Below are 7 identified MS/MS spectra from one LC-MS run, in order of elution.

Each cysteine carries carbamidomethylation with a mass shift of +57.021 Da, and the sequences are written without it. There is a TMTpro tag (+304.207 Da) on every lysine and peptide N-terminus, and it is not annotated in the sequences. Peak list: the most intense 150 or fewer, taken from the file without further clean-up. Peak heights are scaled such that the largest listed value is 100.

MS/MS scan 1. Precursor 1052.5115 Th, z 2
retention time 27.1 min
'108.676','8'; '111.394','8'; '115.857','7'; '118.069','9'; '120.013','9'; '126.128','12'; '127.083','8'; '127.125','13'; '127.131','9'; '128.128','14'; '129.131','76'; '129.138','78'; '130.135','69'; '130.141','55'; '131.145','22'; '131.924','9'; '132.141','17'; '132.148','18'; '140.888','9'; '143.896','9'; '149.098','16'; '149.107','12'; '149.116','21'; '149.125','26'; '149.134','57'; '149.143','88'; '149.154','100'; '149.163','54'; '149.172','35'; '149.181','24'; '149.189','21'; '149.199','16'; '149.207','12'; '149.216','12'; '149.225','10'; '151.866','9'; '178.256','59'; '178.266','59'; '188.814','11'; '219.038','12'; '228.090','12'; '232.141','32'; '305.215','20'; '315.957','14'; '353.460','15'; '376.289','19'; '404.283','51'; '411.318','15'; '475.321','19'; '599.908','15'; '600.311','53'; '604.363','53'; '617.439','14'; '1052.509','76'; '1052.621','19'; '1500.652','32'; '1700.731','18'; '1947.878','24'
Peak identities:
y2 +GR 232.141
y6 600.311
y14 1500.652
y16 +AE 1700.731
b1 +V 404.283
b2 +A 475.321
b3 +E 604.363
a1 376.289
parent 2+ 1052.509
whole tag 305.215
reporter 126.128
reporter 127.125
reporter 127.131
reporter 128.128
reporter 129.131
reporter 129.138
reporter 130.135
reporter 130.141
reporter 131.145
reporter 132.141
reporter 132.148
Best match: VAEPEESEAEEPAAEGR - 90%
Intensity explained: 47%; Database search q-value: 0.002; Protein's organism: Mus musculus

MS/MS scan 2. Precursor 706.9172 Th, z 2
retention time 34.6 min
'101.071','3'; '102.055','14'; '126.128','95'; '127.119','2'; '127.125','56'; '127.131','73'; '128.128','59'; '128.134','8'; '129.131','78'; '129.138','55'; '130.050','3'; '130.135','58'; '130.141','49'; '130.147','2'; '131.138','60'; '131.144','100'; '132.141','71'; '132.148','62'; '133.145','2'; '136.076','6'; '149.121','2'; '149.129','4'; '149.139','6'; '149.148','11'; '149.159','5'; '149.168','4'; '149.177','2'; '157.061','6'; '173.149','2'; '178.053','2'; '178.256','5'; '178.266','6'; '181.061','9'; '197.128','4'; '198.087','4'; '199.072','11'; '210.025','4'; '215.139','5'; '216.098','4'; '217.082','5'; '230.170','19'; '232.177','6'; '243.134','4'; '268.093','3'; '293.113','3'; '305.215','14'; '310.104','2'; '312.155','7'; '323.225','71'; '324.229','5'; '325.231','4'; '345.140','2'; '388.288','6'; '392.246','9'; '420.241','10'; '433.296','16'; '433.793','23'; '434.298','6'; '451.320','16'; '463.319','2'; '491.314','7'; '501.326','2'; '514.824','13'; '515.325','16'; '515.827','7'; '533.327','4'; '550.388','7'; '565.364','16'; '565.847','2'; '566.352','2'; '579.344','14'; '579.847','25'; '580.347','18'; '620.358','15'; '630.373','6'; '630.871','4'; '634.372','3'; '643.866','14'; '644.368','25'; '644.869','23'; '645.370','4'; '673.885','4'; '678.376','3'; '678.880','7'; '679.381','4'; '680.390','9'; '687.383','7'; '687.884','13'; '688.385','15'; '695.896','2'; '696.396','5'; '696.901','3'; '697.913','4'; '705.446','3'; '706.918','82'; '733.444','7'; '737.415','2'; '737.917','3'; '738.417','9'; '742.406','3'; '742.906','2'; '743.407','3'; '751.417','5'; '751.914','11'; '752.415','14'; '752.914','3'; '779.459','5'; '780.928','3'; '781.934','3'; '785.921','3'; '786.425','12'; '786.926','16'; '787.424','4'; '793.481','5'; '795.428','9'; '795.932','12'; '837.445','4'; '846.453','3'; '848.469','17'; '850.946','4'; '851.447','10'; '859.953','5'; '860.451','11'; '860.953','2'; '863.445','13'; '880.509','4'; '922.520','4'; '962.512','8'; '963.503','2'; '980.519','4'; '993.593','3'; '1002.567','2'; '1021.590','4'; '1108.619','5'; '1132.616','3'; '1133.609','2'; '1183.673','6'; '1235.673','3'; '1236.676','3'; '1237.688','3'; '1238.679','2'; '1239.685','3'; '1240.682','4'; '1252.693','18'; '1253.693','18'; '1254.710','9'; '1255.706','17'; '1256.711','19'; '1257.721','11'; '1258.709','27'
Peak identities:
y1 +K 451.320
y2 +N 565.364
y3 +D 680.390
y4 +I 793.481
y5 +E 922.520
y6 +V 1021.590
b1 +S 392.246
b2 +V 491.314
b3 +E 620.358
b4 +I 733.444
b5 +D 848.469
b6 +N 962.512
a2 463.319
a4 705.446
parent-H2O 2+ 697.913
parent 2+ 706.918
immonium E 102.055
whole tag 305.215
reporter 126.128
reporter 127.119
reporter 127.125
reporter 127.131
reporter 128.128
reporter 128.134
reporter 129.131
reporter 129.138
reporter 130.135
reporter 130.141
reporter 130.147
reporter 131.138
reporter 131.144
reporter 132.141
reporter 132.148
reporter 133.145
Best match: SVEIDNK - 90%
Intensity explained: 54%; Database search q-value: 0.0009; Protein's organism: Mus musculus

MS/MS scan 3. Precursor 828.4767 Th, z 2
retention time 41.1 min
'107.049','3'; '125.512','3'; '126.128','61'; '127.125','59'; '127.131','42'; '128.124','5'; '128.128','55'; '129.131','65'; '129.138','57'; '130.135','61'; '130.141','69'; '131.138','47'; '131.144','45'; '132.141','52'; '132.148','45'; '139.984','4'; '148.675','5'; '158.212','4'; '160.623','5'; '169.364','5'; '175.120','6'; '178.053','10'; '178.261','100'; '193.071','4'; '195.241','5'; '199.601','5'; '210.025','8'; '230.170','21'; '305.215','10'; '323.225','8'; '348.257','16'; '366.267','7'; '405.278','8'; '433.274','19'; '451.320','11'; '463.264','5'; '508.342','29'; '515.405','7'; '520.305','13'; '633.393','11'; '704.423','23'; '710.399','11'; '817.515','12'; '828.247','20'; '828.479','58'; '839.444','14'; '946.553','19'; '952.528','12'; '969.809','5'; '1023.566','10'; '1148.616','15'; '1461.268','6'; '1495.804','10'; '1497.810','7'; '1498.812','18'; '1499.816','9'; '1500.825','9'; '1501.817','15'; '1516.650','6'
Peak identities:
y1 +K 451.320
y2 +G 508.342
y4 +SD 710.399
y5 +E 839.444
y6 +I 952.528
y7 +A 1023.566
b1 +Q 433.274
b2 +S 520.305
b3 +L 633.393
b4 +A 704.423
b5 +I 817.515
b6 +E 946.553
b8 +SD 1148.616
a1 405.278
parent 2+ 828.479
whole tag 305.215
reporter 126.128
reporter 127.125
reporter 127.131
reporter 128.124
reporter 128.128
reporter 129.131
reporter 129.138
reporter 130.135
reporter 130.141
reporter 131.138
reporter 131.144
reporter 132.141
reporter 132.148
Best match: QSLAIESDGK - 99%
Intensity explained: 73%; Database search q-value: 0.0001; Protein's organism: Mus musculus

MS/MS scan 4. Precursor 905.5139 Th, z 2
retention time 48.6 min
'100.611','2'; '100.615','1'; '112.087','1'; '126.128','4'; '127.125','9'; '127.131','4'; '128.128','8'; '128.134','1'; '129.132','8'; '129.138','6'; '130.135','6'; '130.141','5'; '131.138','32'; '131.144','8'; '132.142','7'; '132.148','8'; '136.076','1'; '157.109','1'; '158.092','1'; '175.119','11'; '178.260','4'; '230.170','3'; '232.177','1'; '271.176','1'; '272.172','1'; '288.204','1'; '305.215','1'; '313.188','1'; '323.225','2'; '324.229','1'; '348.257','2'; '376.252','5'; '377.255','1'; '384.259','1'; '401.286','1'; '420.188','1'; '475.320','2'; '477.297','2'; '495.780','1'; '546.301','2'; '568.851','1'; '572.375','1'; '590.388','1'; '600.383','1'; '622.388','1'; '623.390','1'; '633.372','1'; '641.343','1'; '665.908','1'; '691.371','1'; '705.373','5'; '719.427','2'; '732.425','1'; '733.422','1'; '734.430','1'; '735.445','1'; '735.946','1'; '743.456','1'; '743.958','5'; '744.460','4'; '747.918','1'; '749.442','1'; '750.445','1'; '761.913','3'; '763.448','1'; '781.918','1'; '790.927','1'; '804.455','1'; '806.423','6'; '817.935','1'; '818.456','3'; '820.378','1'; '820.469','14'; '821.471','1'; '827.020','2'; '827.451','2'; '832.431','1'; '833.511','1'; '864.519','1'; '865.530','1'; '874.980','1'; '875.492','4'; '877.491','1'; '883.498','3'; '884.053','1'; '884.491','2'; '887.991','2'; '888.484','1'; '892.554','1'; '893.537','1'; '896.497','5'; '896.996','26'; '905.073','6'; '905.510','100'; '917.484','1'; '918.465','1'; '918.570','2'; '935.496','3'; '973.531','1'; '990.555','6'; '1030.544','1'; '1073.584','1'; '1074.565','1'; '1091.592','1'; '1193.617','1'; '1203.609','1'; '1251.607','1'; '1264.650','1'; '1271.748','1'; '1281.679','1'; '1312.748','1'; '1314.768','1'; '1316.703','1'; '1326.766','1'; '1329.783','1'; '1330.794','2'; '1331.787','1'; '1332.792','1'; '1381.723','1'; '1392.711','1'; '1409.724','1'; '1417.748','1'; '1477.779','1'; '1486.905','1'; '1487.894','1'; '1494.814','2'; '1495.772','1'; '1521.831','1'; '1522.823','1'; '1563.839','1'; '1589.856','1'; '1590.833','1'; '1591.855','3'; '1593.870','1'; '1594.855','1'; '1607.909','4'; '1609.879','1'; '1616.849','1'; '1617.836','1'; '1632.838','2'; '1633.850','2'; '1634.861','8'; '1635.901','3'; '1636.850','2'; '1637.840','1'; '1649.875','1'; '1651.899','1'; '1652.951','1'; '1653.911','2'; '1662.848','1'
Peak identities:
y1 +R 175.119
y2 +L 288.204
y3 +I 401.286
y5 +AQ 600.383
y6 +Y 763.448
y7 +G 820.469
y8 +D 935.496
y9 +R 1091.592
y9 2+ 546.301
b1 +A 376.252
b2 +T 477.297
b3 +I 590.388
b4 +E 719.427
b6 +RD 990.555
b6 2+ 495.780
b9 +GYA 1281.679
b9 2+ 641.343
b10 +Q 1409.724
b10 2+ 705.373
b11 +I 1522.823
b11 2+ 761.913
b12 +L 1635.901
b12 2+ 818.456
y1-H2O 157.109
y1-NH3 158.092
y2-NH3 271.176
y3-NH3 384.259
y8-H2O 917.484
y8-NH3 918.465
y9-H2O 1073.584
y9-NH3 1074.565
y10-NH3 1203.609
y11-NH3 1316.703
y12-NH3 1417.748
b3-H2O 572.375
b6-NH3 973.531
b7-NH3 1030.544
b8-NH3 1193.617
b9-NH3 1264.650
b10-NH3 1392.711
a1 348.257
a12 1607.909
parent-NH3 2+ 896.996
parent 2+ 905.510
internal-AQI 313.188
internal-GYAQ 420.188
immonium R-NH3 112.087
immonium Y 136.076
whole tag 305.215
reporter 126.128
reporter 127.125
reporter 127.131
reporter 128.128
reporter 128.134
reporter 129.132
reporter 129.138
reporter 130.135
reporter 130.141
reporter 131.138
reporter 131.144
reporter 132.142
reporter 132.148
b1 13C 377.255
y7 13C 821.471
Best match: ATIERDGYAQILR - 99%
Intensity explained: 72%; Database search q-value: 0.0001; Protein's organism: Mus musculus

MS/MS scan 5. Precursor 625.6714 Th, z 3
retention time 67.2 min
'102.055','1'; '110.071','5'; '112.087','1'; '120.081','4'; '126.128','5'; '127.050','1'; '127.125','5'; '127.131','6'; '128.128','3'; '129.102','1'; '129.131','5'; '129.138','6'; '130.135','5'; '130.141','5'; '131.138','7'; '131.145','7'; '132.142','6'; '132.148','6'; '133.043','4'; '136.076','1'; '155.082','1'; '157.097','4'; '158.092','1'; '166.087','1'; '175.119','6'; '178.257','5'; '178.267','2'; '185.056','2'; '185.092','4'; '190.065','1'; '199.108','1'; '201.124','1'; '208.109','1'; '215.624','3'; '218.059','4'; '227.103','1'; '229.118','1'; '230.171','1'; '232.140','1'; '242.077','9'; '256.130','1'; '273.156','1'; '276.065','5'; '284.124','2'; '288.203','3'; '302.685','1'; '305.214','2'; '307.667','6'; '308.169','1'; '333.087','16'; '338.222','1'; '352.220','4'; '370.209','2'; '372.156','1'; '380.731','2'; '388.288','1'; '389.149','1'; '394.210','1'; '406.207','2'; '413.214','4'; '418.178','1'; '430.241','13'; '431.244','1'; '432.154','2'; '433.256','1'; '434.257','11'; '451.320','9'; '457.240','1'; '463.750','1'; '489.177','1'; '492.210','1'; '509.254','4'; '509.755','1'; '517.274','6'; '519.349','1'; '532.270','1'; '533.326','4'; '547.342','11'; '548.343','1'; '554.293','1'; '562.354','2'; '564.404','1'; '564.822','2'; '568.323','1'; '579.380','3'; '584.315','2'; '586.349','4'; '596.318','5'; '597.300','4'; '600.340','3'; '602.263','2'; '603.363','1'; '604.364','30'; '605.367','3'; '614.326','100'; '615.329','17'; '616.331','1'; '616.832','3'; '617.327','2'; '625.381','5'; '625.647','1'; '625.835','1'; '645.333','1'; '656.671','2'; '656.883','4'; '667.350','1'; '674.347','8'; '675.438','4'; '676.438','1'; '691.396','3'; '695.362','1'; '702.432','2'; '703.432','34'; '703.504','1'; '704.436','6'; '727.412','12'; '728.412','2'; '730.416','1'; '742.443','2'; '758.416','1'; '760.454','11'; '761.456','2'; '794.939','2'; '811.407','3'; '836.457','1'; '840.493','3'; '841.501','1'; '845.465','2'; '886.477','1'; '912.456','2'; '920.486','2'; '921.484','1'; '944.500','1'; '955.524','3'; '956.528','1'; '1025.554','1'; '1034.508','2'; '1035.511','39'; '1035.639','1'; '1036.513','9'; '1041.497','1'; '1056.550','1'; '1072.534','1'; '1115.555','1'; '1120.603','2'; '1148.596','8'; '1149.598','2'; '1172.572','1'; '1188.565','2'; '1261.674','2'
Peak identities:
y1 +R 175.119
y2 +G 232.140
y4 +PT 430.241
y4 2+ 215.624
y5 +S 517.274
y6 +P 614.326
y6 2+ 307.667
y7 +L 727.412
y8 +L 840.493
y9 +D 955.524
y10 +C 1115.555
y11 +G 1172.572
b1 +E 434.257
b2 +I 547.342
b3 +G 604.364
b4 +V 703.432
b5 +G 760.454
b6 +C 920.486
b7 +D 1035.511
b8 +L 1148.596
b9 +L 1261.674
y1-NH3 158.092
y4-NH3 413.214
y6-H2O 596.318
y6-NH3 597.300
b3-H2O 586.349
b5-H2O 742.443
a2 519.349
a4 675.438
a8 1120.603
internal-GV-CO 129.102
internal-GV 157.097
internal-PS 185.092
internal-GC-CO 190.065
internal-PT 199.108
internal-DL-CO 201.124
internal-GC 218.059
internal-DL 229.118
internal-PTG 256.130
internal-CD 276.065
internal-GCD 333.087
internal-CDL 389.149
internal-VGCD 432.154
immonium E 102.055
immonium R-NH3 112.087
immonium C(cam) 133.043
whole tag 305.214
reporter 126.128
reporter 127.125
reporter 127.131
reporter 128.128
reporter 129.131
reporter 129.138
reporter 130.135
reporter 130.141
reporter 131.138
reporter 131.145
reporter 132.142
reporter 132.148
y6 2+ 13C 308.169
y4 13C 431.244
b2 13C 548.343
b3 13C 605.367
y6 13C 615.329
y6 13C2 616.331
a4 13C 676.438
b4 13C 704.436
y7 13C 728.412
b5 13C 761.456
y8 13C 841.501
b6 13C 921.484
y9 13C 956.528
b7 13C 1036.513
b8 13C 1149.598
Best match: EIGVGCDLLPSPTGR - 99%
Intensity explained: 76%; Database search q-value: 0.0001; Protein's organism: Mus musculus

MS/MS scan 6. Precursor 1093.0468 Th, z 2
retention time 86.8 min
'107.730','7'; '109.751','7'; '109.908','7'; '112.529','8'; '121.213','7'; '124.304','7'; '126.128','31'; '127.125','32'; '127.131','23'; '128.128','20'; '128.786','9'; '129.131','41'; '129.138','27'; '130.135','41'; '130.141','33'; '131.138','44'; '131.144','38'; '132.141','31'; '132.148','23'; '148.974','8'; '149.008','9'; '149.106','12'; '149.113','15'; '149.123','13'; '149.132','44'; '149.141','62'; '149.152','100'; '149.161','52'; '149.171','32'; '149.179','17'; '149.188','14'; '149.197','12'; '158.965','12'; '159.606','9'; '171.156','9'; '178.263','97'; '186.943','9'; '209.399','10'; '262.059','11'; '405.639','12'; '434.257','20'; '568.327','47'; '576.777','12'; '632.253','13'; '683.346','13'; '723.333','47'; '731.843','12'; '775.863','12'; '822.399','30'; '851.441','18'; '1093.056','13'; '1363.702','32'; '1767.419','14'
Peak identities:
y4 568.327
y5 +D 683.346
y7 +PA 851.441
y12 1363.702
b1 +E 434.257
b3 +CE 723.333
b4 +V 822.399
parent 2+ 1093.056
reporter 126.128
reporter 127.125
reporter 127.131
reporter 128.128
reporter 129.131
reporter 129.138
reporter 130.135
reporter 130.141
reporter 131.138
reporter 131.144
reporter 132.141
reporter 132.148
Best match: ECEVPNSLTPADVFFR - 90%
Intensity explained: 47%; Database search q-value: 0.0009; Protein's organism: Mus musculus

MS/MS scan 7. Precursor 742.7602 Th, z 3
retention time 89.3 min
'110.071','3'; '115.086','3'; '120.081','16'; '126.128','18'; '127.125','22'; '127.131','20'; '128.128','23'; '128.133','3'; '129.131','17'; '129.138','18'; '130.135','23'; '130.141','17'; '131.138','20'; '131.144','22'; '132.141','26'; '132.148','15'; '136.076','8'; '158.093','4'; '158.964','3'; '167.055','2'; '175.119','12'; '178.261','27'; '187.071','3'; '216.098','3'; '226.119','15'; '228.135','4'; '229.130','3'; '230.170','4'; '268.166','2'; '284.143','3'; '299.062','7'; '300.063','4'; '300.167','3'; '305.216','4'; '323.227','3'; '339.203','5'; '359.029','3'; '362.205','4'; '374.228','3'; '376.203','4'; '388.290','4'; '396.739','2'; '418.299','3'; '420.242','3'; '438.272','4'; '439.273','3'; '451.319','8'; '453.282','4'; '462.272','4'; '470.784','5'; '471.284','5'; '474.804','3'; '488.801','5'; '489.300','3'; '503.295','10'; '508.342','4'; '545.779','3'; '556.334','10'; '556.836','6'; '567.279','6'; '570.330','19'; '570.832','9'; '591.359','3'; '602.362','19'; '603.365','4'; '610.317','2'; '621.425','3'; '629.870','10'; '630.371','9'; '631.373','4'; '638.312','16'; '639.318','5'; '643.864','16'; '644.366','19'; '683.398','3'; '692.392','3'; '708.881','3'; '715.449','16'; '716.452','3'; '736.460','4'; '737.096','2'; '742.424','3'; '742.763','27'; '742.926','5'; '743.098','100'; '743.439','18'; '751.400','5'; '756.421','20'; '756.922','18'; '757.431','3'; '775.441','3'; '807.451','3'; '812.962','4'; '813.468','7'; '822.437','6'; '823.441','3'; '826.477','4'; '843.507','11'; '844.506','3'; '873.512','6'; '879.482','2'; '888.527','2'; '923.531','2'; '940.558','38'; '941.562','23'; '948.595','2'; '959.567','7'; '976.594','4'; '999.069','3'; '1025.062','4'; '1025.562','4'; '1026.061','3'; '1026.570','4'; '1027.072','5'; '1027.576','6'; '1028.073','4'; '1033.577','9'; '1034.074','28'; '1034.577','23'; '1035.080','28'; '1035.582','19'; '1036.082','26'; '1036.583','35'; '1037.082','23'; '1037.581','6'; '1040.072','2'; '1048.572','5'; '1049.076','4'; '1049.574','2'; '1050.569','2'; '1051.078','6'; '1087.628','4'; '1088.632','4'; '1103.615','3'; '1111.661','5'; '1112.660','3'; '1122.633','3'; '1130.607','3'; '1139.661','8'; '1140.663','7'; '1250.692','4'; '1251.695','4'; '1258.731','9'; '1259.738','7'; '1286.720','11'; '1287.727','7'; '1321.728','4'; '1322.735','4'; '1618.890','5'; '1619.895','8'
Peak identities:
y1 +R 175.119
y5 503.295
y6 +V 602.362
y7 +I 715.449
y8 +Q 843.507
y9 +P 940.558
y9 2+ 470.784
y10 +F 1087.628
y11 +Y 1250.692
y12 +A 1321.728
y15 +PSI 1618.890
b4 2+ 396.739
b5 2+ +I 453.282
b6 +A 976.594
b6 2+ 488.801
b7 +Y 1139.661
b7 2+ 570.330
b8 +F 1286.720
b8 2+ 643.864
b9 2+ +P 692.392
b10 2+ +Q 756.421
b11 2+ +I 812.962
y1-NH3 158.093
y2-NH3 229.130
y3-NH3 300.167
y8-NH3 826.477
y9-NH3 923.531
y9-NH3 2+ 462.272
y16-NH3 2+ 879.482
b2-NH3 591.359
b4-NH3 775.441
b5-NH3 888.527
b6-NH3 959.567
b7-NH3 1122.633
a6 948.595
a7 1111.661
a8 1258.731
parent-NH3 3+ 737.096
parent 3+ 742.763
internal-PQ 226.119
internal-PQI 339.203
internal-PQIV 438.272
immonium F 120.081
immonium Y 136.076
whole tag 305.216
reporter 126.128
reporter 127.125
reporter 127.131
reporter 128.128
reporter 128.133
reporter 129.131
reporter 129.138
reporter 130.135
reporter 130.141
reporter 131.138
reporter 131.144
reporter 132.141
reporter 132.148
y9 2+ 13C 471.284
b6 2+ 13C 489.300
b7 2+ 13C 570.832
y6 13C 603.365
b8 2+ 13C 644.366
y7 13C 716.452
b10 2+ 13C 756.922
b10 2+ 13C2 757.431
b11 2+ 13C 813.468
y8 13C 844.506
y9 13C 941.562
y10 13C 1088.632
a7 13C 1112.660
b7 13C 1140.663
y11 13C 1251.695
a8 13C 1259.738
b8 13C 1287.727
y12 13C 1322.735
y15 13C 1619.895
Best match: FRPSIAYFPQIVSVAAR - 99%
Intensity explained: 55%; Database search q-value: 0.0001; Protein's organism: Mus musculus

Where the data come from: Species sampled: Mus musculus. Protein digestion was performed with trypsin. Fragmentation by HCD; spectra measured on Orbitrap Fusion Lumos.